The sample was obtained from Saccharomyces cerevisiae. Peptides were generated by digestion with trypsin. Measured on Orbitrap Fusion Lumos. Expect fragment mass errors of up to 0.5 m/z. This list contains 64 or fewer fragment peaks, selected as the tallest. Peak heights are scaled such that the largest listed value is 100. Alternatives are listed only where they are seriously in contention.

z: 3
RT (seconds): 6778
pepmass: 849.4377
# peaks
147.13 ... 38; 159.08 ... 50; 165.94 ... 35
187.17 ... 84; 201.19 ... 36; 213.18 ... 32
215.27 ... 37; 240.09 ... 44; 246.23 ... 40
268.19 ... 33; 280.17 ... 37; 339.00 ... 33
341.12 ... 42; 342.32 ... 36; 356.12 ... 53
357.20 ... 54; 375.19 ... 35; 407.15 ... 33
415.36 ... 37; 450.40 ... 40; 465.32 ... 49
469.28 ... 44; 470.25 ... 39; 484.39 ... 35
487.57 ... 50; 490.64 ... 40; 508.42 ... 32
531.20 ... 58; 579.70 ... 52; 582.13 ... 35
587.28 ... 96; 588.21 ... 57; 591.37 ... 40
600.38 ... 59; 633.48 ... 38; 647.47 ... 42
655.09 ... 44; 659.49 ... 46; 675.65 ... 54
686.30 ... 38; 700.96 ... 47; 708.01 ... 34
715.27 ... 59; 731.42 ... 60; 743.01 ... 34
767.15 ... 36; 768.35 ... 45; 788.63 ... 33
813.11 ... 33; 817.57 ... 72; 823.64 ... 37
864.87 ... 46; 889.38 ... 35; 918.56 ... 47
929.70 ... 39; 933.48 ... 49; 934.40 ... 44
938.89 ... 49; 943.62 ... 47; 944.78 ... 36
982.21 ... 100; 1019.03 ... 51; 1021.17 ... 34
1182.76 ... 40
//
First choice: ISNATIAEIGS[+79.9663]PLQQVEKPDEVK
How sure: 0.98
Mods: phosphorylation on S11
Formula: C107H181N28O41P
Calculated mass: 2545.2677 Da
Precursor mass error: +9.3 ppm
Matched intensity: 17%
Bonds covered: 9 of 22
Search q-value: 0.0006
Stretches of unproven order: I1-S2, N3-I6, E8-Q15, V16-E17, P19-D20
Ion assignments:
| m/z | ion |
|---|---|
| 147.13 | y1 |
| 201.19 | b2 |
| 246.23 | y2 |
| 375.19 | y3 |
| 587.28 | y5 |
| 600.38 | b6 |
| 715.27 | y6 |
| 938.89 | y16 2+ |
| 943.62 | y8 |
| 944.78 | y8 iso1 |